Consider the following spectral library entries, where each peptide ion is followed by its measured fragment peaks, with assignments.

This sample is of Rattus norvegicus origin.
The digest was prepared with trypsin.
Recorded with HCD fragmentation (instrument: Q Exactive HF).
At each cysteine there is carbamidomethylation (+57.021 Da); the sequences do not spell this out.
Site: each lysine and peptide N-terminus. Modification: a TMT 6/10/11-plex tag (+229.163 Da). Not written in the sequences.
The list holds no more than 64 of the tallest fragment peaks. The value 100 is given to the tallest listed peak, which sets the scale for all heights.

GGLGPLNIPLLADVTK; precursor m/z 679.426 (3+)
105.07	26	?
107.97	9	?
120.08	100	?
133.04	26	?
133.09	28	?
136.08	10	?
175.12	13	?
177.11	7	?
183.15	28	?
211.14	31	?
213.03	10	?
230.17	26	intact tag
248.07	39	?
280.11	32	?
295.17	10	?
304.13	10	?
304.31	16	?
306.19	14	?
308.11	9	?
320.16	24	?
324.23	16	internal IPL
325.19	8	internal PLN
343.14	10	?
362.73	14	?
376.28	51	y1
395.26	9	internal PLLA
419.76	12	?
457.29	10	b3
467.78	8	?
471.31	24	?
476.30	27	?
477.32	64	y2
489.36	7	?
510.29	24	internal PLLAD
514.32	40	b4
543.84	8	?
564.30	8	?
565.29	8	?
576.39	27	y3
637.36	12	?
677.38	48	?
691.42	45	y4
712.42	11	?
724.46	20	b6
762.46	57	y5
763.45	13	?
783.45	7	?
786.43	15	?
790.46	31	?
791.48	8	?
838.50	92	b7
849.47	26	?
859.48	10	?
875.54	24	y6
877.49	12	?
893.47	20	?
894.49	10	?
951.58	71	b8
962.55	16	?
996.53	19	?
1049.58	9	?
1085.68	47	y8
1109.61	12	?
1110.64	9	?
Match confidence: 0.99

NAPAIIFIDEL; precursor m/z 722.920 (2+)
102.06	3	E immonium
106.28	1	?
120.07	2	?
120.08	75	F immonium
132.10	4	y1
133.09	1	?
181.06	1	?
197.13	5	?
199.07	1	?
201.12	2	internal ID-CO
217.08	11	internal DE-CO
229.12	9	internal ID
230.17	3	intact tag
233.17	20	internal IF-CO
233.19	1	?
243.11	1	?
243.13	21	y2-H2O
245.08	27	internal DE
261.16	15	internal IF
282.18	1	internal PAI
298.14	2	?
304.29	2	?
334.71	1	?
340.15	2	?
344.21	5	b1
348.72	10	?
358.16	11	y3-H2O
376.19	20	internal FID
376.28	2	?
387.26	2	a2
405.26	11	?
415.25	17	b2
463.31	1	?
471.25	1	y4-H2O
477.24	1	?
478.79	2	?
489.27	4	?
505.23	3	internal FIDE
512.30	1	b3
555.34	2	a4
582.34	2	?
583.34	33	b4
597.40	2	?
668.43	9	a5
692.60	1	?
692.73	1	?
695.42	4	?
696.43	100	b5
781.51	4	a6
808.51	3	?
809.51	82	b6
928.58	3	a7
956.58	33	b7
1041.66	1	a8
1069.65	4	b8
1184.68	4	b9
Match confidence: 0.98

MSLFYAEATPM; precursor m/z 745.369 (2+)
101.07	3	?
102.06	6	E immonium
120.08	11	F immonium
136.08	20	Y immonium
159.09	3	?
173.09	3	?
175.12	3	?
201.09	8	?
230.17	26	intact tag
247.11	64	y2
276.13	2	?
304.13	3	?
304.29	4	?
343.25	3	?
348.16	3	y3
361.21	3	b1
376.28	25	?
398.26	3	?
419.16	3	?
433.30	5	?
436.24	5	?
448.24	3	b2
471.75	3	?
476.18	28	?
489.36	4	?
518.32	4	?
518.82	100	?
518.91	4	?
561.33	5	b3
563.82	3	?
576.33	5	?
605.34	4	?
632.36	7	?
632.88	4	?
681.39	4	?
692.63	2	?
708.40	20	b4
712.93	8	?
714.43	6	?
720.37	4	?
736.40	12	?
736.91	19	?
770.41	6	?
771.40	3	?
828.46	3	?
841.47	3	?
871.46	17	b5
879.51	5	?
883.49	7	?
942.50	15	b6
1014.66	10	?
1043.55	2	a7
1071.54	14	b7
1114.56	5	?
1132.55	6	?
1142.58	9	b8
1199.61	3	?
1243.62	5	b9
1260.67	6	?
1261.65	3	?
1315.67	4	?
1317.68	3	?
1331.69	12	?
1332.70	29	?
Match confidence: 0.99